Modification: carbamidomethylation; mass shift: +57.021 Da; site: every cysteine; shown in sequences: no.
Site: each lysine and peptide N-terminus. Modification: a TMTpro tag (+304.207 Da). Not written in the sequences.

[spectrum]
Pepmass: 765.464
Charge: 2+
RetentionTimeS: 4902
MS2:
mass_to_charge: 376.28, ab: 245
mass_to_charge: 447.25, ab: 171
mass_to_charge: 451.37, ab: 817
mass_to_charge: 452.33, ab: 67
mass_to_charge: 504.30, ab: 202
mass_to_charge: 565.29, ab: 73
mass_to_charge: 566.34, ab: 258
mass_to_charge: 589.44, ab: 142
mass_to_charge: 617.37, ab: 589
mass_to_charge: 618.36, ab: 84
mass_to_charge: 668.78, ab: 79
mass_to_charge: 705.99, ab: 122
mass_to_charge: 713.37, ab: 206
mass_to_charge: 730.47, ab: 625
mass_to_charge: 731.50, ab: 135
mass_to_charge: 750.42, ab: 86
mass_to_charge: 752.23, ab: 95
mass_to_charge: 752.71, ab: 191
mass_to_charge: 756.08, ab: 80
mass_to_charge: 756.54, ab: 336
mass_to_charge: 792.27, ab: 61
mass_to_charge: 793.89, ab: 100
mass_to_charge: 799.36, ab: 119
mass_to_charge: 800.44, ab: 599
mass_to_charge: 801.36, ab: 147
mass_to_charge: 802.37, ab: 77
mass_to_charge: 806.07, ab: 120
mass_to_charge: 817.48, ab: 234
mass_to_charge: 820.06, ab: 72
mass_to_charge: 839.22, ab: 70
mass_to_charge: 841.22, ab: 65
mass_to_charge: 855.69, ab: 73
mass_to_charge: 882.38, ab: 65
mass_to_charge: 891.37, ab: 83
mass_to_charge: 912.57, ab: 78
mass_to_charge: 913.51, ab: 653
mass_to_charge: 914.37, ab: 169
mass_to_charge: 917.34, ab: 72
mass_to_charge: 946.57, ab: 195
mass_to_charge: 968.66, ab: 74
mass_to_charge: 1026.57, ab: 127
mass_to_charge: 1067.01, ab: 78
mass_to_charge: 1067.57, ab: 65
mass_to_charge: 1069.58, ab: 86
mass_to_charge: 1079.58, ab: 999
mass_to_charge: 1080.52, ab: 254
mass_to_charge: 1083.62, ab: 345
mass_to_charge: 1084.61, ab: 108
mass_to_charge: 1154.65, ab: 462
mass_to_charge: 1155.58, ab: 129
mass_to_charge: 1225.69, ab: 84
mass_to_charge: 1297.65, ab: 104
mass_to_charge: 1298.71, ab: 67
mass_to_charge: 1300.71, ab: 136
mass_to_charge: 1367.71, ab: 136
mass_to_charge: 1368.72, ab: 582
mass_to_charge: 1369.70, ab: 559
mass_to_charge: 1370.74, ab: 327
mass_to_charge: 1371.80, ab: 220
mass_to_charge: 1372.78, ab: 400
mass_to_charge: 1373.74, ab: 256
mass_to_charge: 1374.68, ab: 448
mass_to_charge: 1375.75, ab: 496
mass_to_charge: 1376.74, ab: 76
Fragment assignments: 451.37: y1 +K; 566.34: y2 +D; 713.37: y3 +F; 800.44: y4 +S; 913.51: y5 +L; 1026.57: y6 +I; 1083.62: y7 +G; 1154.65: y8 +A; 376.28: b1 +A; 447.25: b2 +A; 504.30: b3 +G; 617.37: b4 +I; 730.47: b5 +L; 817.48: b6 +S; 1079.58: b8 +FD; 946.57: b7-H2O; 756.54: parent-H2O++; 452.33: y1 iso1; 618.36: b4 iso1; 731.50: b5 iso1; 801.36: y4 iso1; 914.37: y5 iso1; 1080.52: b8 iso1; 1084.61: y7 iso1; 1155.58: y8 iso1
Proposed sequence: AAGILSFDK
Posterior probability: 99%
Mods: only the fixed ones
Chemical formula: C58[13C]14H118N12[15N]4O19
Calculated monoisotopic mass: 1528.9110 Da
Neutral mass: 1528.913 Da

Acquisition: Source species: Macaca mulatta. Conditions of this sample: run type: fraction series; material: seminal fluid; mixed conditions: pre-THC, moderate THC, heavy THC and post-discontinuation samples plus pooled reference. Digestion protease: trypsin. Acquired on Orbitrap Fusion. Fragment m/z values are accurate only to about 0.5.